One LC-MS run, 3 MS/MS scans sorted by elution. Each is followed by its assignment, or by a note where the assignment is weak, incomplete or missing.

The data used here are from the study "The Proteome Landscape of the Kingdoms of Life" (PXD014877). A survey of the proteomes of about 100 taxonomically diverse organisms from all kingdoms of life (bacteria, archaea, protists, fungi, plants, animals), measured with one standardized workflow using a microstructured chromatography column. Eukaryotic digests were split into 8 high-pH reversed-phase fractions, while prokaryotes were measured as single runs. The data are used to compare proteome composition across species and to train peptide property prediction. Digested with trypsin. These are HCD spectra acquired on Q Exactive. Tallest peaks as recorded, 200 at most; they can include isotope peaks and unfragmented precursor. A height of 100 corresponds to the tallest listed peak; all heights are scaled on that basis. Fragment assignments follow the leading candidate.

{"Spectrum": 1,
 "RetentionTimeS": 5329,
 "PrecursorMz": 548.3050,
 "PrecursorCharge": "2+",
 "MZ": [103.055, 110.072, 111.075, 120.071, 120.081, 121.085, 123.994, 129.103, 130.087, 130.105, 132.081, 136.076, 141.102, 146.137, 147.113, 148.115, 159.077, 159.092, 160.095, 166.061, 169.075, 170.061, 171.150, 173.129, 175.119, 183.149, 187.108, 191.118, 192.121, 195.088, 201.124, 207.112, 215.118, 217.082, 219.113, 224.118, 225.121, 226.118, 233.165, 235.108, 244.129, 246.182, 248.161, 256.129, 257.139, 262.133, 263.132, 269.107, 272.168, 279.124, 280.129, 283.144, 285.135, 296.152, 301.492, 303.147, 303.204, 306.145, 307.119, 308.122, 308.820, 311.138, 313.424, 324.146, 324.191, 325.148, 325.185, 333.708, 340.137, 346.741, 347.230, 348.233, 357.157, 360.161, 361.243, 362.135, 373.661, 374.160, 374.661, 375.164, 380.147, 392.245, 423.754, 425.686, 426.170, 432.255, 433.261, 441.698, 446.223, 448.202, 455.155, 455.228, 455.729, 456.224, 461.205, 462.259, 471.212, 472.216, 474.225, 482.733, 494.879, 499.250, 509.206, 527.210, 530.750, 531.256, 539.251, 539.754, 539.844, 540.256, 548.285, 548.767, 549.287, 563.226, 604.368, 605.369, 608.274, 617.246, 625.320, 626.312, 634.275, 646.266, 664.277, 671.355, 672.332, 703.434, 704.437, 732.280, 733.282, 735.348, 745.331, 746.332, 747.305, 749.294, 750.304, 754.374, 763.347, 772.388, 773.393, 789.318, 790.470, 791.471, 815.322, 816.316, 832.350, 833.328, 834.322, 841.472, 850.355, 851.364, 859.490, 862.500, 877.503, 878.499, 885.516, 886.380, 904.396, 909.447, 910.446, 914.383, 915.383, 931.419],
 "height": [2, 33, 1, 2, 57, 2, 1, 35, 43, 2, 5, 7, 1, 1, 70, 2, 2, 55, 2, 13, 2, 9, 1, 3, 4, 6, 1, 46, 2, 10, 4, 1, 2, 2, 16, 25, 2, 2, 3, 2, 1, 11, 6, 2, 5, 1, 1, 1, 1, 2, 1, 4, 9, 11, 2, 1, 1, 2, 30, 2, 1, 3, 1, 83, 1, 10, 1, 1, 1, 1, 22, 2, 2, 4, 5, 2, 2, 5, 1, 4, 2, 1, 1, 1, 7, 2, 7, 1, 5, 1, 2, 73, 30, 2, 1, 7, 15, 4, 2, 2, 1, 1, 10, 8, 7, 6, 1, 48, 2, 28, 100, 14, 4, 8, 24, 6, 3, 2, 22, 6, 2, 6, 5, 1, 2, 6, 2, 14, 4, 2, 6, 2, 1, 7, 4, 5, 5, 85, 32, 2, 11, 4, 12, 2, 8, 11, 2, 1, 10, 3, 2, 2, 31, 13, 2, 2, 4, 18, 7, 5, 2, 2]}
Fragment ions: 147.113 y1 | 248.161 y2 | 361.243 y3 | 604.368 y6 | 703.434 y7 | 790.470 y8 | 877.503 y9 | 219.113 b2 | 306.145 b3 | 129.103 y1-H2O | 130.087 y1-NH3 | 859.490 y9-H2O | 191.118 a2 | 226.118 internal SVG-H2O | 244.129 internal SVG | 120.081 imm(F) | 121.085 imm(F) 13C | 130.105 y1-H2O 13C | 148.115 y1 13C | 192.121 a2 13C | 605.369 y6 13C | 704.437 y7 13C | 791.471 y8 13C | 878.499 y9 13C
Call: AFSSVGSVITK - 99%
Calculated mass: 1094.5972 Da; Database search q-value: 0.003; Measured neutral mass: 1094.595 Da; Cleavage: one end was not made by the enzyme; Order not fixed by the main ion series: A1-F2, G6-V8

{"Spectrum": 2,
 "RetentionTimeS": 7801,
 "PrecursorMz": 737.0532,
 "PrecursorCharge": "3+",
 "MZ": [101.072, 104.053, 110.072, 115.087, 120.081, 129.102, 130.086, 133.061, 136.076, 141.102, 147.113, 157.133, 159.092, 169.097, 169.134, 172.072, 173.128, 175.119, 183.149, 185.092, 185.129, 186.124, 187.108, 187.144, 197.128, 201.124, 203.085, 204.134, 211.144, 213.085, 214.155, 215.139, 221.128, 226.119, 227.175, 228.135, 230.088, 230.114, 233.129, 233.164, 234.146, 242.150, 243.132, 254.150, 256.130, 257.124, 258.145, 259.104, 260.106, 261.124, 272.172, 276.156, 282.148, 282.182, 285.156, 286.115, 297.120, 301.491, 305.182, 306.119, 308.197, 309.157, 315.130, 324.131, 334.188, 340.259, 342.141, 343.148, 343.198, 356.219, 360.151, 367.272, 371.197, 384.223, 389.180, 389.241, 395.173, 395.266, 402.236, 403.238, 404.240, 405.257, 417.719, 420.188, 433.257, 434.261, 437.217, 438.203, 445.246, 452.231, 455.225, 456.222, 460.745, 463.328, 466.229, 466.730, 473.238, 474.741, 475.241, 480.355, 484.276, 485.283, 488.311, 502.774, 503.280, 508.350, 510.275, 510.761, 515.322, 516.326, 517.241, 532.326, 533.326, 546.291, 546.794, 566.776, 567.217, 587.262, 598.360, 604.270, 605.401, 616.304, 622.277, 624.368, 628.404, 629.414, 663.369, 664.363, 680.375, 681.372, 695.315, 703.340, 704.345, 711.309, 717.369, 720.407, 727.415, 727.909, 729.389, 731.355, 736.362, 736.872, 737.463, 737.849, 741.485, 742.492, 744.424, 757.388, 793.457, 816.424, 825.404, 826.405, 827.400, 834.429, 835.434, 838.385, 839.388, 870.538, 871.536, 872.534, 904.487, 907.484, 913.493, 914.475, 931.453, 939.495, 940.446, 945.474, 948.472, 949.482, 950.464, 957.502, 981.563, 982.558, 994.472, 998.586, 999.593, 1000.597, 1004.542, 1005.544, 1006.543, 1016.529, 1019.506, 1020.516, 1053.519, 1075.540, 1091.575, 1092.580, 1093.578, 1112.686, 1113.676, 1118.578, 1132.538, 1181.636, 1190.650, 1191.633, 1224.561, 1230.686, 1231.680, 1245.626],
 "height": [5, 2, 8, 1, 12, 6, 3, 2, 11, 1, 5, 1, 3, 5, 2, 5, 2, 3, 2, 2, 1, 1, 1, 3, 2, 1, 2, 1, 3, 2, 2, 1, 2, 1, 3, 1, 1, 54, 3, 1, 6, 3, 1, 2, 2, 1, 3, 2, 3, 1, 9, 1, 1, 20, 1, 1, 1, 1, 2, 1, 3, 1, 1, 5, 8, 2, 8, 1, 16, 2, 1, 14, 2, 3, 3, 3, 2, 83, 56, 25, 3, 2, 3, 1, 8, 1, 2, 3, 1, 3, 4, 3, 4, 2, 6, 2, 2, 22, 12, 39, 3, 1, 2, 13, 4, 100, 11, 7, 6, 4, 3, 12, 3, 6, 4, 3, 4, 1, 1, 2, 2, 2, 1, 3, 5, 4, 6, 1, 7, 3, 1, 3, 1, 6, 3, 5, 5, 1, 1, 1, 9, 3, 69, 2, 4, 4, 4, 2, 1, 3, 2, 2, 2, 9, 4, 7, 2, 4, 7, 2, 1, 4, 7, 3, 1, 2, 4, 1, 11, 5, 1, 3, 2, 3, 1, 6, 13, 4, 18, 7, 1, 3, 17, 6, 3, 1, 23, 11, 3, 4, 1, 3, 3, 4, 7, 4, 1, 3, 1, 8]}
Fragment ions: 147.113 y1 | 276.156 y2 | 389.241 y3 | 488.311 y4 | 744.424 y6 | 907.484 y7 | 1004.542 y8 | 502.774 y8 2+ | 1091.575 y9 | 546.291 y9 2+ | 1190.650 y10 | 197.128 b2 | 334.188 b3 | 433.257 b4 | 532.326 b5 | 663.369 b6 | 834.429 b8 | 417.719 b8 2+ | 948.472 b9 | 474.741 b9 2+ | 1019.506 b10 | 1118.578 b11 | 129.102 y1-H2O | 130.086 y1-NH3 | 258.145 y2-H2O | 598.360 y5-H2O | 445.246 y7-H2O 2+ | 816.424 b8-H2O | 931.453 b9-NH3 | 466.229 b9-NH3 2+ | 169.134 a2 | 285.156 internal NAV | 286.115 internal GNN | 389.180 internal PYQ | 420.188 internal YQQ | 517.241 internal PYQQ | 101.072 imm(Q) | 104.053 imm(M) | 110.072 imm(H) | 136.076 imm(Y) | 434.261 b4 13C | 466.730 b9-NH3 2+ 13C | 475.241 b9 2+ 13C | 503.280 y8 2+ 13C | 533.326 b5 13C | 546.794 y9 2+ 13C | 835.434 b8 13C | 949.482 b9 13C | 1005.544 y8 13C | 1006.543 y8 13C2 | 1020.516 b10 13C | 1092.580 y9 13C | 1093.578 y9 13C2
Call: [+26.0157]-LGHVVMGNNAVSPYQQVIEK - 80%
Measured neutral mass: 2208.138 Da

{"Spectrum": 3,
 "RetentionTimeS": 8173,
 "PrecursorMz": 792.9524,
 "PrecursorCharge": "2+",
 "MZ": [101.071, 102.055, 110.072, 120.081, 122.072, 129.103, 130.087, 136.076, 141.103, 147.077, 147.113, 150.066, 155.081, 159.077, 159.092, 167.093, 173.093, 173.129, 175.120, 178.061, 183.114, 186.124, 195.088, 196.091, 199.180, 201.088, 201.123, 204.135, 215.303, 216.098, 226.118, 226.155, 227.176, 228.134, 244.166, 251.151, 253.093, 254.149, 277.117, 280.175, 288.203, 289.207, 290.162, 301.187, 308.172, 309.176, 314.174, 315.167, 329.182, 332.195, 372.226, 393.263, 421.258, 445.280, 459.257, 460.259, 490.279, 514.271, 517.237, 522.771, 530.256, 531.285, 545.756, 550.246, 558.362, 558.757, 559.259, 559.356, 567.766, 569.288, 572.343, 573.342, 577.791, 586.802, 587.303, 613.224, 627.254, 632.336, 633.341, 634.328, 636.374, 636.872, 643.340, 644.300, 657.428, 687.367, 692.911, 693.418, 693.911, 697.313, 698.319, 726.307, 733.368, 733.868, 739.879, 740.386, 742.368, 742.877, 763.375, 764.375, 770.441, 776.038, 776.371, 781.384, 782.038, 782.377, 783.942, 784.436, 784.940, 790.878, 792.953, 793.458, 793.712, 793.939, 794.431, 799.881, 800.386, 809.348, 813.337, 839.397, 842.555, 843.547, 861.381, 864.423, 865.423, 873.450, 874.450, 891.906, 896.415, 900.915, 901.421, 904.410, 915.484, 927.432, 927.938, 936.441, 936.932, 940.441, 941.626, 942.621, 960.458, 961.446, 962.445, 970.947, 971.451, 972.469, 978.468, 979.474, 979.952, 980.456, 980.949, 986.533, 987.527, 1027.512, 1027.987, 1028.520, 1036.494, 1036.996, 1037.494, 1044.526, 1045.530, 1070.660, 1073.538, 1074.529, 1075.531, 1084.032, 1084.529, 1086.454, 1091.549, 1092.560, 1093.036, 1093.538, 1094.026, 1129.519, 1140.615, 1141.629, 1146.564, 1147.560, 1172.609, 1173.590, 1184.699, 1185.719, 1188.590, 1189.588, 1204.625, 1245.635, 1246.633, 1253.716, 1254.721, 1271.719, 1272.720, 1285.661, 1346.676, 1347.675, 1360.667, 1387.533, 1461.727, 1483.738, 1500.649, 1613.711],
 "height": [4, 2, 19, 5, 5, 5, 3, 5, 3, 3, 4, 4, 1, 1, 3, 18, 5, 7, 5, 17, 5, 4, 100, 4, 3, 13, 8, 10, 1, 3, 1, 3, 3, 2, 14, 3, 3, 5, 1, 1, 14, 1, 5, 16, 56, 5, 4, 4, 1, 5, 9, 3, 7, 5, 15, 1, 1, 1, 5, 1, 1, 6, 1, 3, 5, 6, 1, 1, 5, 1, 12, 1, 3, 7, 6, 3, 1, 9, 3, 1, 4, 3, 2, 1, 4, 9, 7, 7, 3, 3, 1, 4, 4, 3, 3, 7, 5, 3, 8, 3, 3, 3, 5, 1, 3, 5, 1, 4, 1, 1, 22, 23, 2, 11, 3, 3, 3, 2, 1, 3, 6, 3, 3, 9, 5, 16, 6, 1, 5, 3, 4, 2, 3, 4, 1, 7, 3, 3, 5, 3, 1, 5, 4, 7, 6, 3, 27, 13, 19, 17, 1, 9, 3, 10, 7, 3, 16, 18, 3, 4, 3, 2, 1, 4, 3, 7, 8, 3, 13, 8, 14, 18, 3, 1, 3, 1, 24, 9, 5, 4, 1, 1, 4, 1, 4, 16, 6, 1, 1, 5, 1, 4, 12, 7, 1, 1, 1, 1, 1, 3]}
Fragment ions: 147.113 y1 | 204.135 y2 | 332.195 y3 | 445.280 y4 | 558.362 y5 | 657.428 y6 | 842.555 y7 | 941.626 y8 | 1070.660 y9 | 1184.699 y10 | 1271.719 y11 | 636.374 y11 2+ | 692.911 y12 2+ | 201.088 b2 | 314.174 b3 | 644.300 b6 | 514.271 b9 2+ | 1140.615 b10 | 1253.716 b11 | 129.103 y1-H2O | 130.087 y1-NH3 | 186.124 y2-H2O | 315.167 y3-NH3 | 1254.721 y11-NH3 | 627.254 b6-NH3 | 173.093 a2 | 783.942 precursor-H2O 2+ | 784.436 precursor-NH3 2+ | 792.953 precursor 2+ | 101.071 imm(Q) | 102.055 imm(E) | 636.872 y11 2+ 13C | 693.418 y12 2+ 13C | 784.940 precursor-NH3 2+ 13C | 793.458 precursor 2+ 13C | 1272.720 y11 13C
Call: AELSNEVK[+57.0215]VLLQGK - 40%
Measured neutral mass: 1583.890 Da